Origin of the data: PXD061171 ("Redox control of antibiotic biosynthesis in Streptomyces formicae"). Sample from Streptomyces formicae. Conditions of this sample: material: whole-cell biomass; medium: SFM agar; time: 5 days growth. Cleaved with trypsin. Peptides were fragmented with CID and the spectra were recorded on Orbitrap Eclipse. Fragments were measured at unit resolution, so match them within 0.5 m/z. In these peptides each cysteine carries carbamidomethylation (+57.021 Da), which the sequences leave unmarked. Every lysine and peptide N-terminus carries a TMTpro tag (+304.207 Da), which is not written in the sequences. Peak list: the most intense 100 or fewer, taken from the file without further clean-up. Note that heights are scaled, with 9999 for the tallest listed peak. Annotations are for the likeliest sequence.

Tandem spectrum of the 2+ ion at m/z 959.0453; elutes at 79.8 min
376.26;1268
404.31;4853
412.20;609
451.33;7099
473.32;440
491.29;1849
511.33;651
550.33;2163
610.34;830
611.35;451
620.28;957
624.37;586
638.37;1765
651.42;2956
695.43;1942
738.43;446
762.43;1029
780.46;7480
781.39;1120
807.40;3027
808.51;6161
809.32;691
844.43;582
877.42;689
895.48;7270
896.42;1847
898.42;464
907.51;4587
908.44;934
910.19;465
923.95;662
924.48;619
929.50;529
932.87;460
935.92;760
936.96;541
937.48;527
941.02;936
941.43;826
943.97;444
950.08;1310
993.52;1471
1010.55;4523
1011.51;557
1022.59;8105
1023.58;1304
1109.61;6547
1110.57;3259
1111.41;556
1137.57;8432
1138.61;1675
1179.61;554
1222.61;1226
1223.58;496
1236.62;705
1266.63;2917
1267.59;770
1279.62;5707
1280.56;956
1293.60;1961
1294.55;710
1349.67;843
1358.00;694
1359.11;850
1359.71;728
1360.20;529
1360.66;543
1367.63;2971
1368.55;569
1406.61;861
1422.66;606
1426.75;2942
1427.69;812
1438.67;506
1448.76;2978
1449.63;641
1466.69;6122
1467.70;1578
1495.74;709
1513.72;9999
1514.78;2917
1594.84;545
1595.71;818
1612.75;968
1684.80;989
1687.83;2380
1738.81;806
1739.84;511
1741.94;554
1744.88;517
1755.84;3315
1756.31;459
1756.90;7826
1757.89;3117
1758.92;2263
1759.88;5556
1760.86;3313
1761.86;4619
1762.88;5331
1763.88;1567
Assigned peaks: 451.33 y1, 550.33 y2, 651.42 y3, 780.46 y4, 895.48 y5, 1010.55 y6, 1109.61 y7, 1222.61 y8, 1279.62 y9, 1426.75 y10, 1513.72 y11, 404.31 b1, 491.29 b2, 638.37 b3, 695.43 b4, 808.51 b5, 907.51 b6, 1022.59 b7, 1137.57 b8, 1266.63 b9, 1367.63 b10, 1466.69 b11, 762.43 y4-H2O, 877.42 y5-H2O, 993.52 y6-NH3, 1495.74 y11-H2O, 473.32 b2-H2O, 620.28 b3-H2O, 1349.67 b10-H2O, 1448.76 b11-H2O, 376.26 a1, 610.34 a3, 1438.67 a11, 950.08 p-H2O^2, 781.39 y4+i, 809.32 b5+i, 896.42 y5+i, 908.44 b6+i, 1011.51 y6+i, 1023.58 b7+i, 1110.57 y7+i, 1138.61 b8+i, 1223.58 y8+i, 1267.59 b9+i, 1280.56 y9+i, 1368.55 b10+i, 1427.69 y10+i, 1449.63 b11-H2O+i, 1467.70 b11+i, 1514.78 y11+i
Best hit: VSFGIVDDETVK (prob. 0.99)
Modifications: only the fixed ones
Formula: C74[13C]14H143N15[15N]4O27
Precursor error: +0.4 ppm
Share of listed intensity explained: 67%
Measured neutral mass: 1916.076 Da